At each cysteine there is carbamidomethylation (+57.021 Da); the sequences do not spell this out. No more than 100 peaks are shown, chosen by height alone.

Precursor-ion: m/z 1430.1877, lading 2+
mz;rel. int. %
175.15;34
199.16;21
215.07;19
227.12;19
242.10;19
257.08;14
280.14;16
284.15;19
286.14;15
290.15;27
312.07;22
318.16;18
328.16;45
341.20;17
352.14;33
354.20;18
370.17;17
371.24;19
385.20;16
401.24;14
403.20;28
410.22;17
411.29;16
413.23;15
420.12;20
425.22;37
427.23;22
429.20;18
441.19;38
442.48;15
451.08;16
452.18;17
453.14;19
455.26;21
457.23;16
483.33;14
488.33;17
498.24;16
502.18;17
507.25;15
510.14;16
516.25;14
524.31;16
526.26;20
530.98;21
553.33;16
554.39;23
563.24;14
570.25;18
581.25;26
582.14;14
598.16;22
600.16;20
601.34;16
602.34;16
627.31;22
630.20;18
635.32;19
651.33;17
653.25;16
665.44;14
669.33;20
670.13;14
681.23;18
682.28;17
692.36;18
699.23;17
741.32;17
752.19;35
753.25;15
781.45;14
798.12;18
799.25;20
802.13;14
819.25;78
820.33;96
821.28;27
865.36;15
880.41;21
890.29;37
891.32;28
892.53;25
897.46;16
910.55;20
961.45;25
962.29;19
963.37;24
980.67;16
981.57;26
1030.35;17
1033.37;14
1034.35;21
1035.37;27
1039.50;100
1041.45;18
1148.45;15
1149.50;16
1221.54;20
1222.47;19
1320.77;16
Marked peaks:
290.15 b2
385.20 b3-H2O
403.20 b3
581.25 y5
630.20 b5
699.23 b6-H2O
820.33 y15++
880.41 b7
910.55 y8
1041.45 y9
Putative IDs:
1. CEIQVSYAIGVAEPTSIMVETFGTEK - very likely, 90%
Calculated mass: 2858.3718 Da
Bonds covered: 8 of 25
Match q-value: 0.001
Stretches of unproven order: C1-E2, Q4-V5, S6-Y7, A8-V11, A12-I17, V19-T21, F22-K26

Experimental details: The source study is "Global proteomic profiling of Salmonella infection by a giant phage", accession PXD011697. organism=Salmonella phage SPN3US. The sample: material: cells; medium: M9CA medium with glucose. The proteins underwent trypsin digestion. Tandem mass spectra were obtained on Orbitrap Fusion Lumos. Fragment m/z values are accurate only to about 0.5.